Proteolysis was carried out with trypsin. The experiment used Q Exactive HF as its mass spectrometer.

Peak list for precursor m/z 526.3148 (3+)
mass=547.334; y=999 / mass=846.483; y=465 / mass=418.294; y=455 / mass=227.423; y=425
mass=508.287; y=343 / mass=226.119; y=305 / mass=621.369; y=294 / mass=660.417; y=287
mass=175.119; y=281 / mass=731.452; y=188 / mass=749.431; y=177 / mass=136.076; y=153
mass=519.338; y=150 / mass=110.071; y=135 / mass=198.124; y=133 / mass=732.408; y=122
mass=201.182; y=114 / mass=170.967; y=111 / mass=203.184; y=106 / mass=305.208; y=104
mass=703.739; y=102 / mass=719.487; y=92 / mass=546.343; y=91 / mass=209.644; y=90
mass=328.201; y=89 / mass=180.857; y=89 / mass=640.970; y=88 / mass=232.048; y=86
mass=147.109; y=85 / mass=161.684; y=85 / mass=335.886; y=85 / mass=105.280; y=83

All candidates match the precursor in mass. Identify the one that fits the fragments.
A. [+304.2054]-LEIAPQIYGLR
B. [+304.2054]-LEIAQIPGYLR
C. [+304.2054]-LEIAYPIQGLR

The answer is A. The number of matched b and y ions is 9 for A, 7 for B and 6 for C.

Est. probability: 99%
Ion assignments: 136.076 = immonium Y | 175.119 = y1 | 198.124 = int. PQ-CO | 226.119 = int. PQ | 328.201 = y3-NH3 | 418.294 = b1 | 508.287 = y4 | 519.338 = a2 | 547.334 = b2 | 621.369 = y5 | 660.417 = b3 | 731.452 = b4 | 732.408 = y6-NH3 | 749.431 = y6 | 846.483 = y7